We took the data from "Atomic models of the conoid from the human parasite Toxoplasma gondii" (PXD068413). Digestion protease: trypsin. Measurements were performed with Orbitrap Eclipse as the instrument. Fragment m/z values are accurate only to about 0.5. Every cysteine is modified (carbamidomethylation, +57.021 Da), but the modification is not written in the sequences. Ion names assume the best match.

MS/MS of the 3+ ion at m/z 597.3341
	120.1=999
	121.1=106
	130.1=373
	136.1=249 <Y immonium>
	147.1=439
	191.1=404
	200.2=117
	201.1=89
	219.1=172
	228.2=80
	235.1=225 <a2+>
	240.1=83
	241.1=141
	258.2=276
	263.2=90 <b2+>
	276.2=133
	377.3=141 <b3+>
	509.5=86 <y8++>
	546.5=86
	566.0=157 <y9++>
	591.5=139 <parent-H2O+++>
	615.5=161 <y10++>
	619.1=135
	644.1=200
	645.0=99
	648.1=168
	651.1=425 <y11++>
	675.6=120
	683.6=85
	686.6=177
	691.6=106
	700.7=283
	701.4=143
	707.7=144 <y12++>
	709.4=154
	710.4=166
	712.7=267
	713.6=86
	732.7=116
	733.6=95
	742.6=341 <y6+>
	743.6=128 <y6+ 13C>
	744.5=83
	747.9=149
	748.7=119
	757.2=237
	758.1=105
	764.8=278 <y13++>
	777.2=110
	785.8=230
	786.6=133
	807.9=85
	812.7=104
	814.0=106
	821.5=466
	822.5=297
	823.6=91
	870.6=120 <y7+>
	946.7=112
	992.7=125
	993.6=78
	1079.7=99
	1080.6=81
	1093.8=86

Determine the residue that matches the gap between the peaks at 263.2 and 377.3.
That is a gap of 114.1, so it matches asparagine (N) (residue mass 114.0).

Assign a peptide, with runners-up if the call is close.
VYNIAVIM[Oxidation]KPEEVLR
Reliability: confident, 99%

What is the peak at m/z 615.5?
The peak at m/z 615.5 is assigned to y10++, which represents the last 10 residues (VIMKPEEVLR), charge 2+.